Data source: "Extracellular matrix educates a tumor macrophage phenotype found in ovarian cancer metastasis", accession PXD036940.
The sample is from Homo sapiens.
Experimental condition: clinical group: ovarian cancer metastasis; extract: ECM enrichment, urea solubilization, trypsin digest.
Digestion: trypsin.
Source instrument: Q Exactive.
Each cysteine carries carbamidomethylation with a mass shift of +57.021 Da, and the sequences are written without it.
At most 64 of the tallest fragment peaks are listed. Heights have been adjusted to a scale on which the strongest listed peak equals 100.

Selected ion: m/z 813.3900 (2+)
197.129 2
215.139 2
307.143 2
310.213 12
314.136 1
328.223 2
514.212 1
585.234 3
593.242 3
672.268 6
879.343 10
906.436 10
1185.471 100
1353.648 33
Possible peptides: {"LTLLPSAEESYDCK": "strong, 90%"}
Modifications: only the fixed ones; Chemical formula: C70H112N16O26S; Calculated monoisotopic mass: 1624.7654 Da; Mass error: +0.0 ppm; Cleavages seen: 6 of 13; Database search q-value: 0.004; Species: Homo sapiens; Order not fixed by the main ion series: L1-T2, P5-E9, Y11-D12, C13-K14
What each peak is: y2 +CK at 307.143, y4 +YD at 585.234, y5 +S at 672.268, y10 at 1185.471, y10^2 at 593.242, b2 +LT at 215.139, b3 +L at 328.223, b2-H2O at 197.129, b3-H2O at 310.213, PSAEE internal at 514.212